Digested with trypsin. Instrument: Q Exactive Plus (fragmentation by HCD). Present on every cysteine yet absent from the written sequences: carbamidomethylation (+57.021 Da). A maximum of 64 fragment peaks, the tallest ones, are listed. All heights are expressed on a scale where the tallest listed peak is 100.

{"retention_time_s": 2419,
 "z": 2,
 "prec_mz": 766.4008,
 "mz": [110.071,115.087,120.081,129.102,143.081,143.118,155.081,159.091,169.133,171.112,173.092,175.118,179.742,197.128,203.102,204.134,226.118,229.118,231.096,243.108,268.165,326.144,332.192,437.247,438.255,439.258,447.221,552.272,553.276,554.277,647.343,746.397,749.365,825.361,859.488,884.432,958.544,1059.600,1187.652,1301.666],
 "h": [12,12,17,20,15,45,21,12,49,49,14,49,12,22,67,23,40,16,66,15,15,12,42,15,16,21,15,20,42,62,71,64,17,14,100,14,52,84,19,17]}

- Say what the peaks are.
  m/z 204.134: y2 +GK
m/z 332.192: y4 +GA
m/z 447.221: y5 +D
m/z 647.343: y7 +SL
m/z 746.397: y8 +V
m/z 859.488: y9 +L
m/z 958.544: y10 +V
m/z 1059.600: y11 +T
m/z 1187.652: y13 +GA
m/z 231.096: b2 +TE
m/z 129.102: y1-H2O
m/z 203.102: a2
m/z 155.081: internal-AT-H2O
m/z 173.092: internal-AT
m/z 229.118: internal-LD
m/z 243.108: internal-NGA

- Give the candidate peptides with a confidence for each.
  TENGATVLVSLDGAGK
Estimated probability: 99%

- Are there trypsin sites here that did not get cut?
  Count: 0.